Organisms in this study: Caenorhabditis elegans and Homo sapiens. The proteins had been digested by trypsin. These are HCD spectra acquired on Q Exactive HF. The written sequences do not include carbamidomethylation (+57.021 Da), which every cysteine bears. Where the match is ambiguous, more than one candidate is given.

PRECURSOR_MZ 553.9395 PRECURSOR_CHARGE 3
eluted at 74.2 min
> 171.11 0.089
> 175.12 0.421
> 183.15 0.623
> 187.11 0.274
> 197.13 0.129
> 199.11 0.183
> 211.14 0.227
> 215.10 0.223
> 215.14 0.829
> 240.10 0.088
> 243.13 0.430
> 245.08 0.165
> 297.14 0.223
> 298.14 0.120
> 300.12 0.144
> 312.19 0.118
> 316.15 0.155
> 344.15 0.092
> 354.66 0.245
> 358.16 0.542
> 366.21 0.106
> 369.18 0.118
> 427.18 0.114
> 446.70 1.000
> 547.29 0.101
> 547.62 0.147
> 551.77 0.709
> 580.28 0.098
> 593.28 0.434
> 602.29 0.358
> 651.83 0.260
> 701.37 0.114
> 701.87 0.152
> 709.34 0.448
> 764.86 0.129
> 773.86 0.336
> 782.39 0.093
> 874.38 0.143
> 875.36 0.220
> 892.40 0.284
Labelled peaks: -
Rank 1: no reliable match
Precursor neutral mass: 1658.797 Da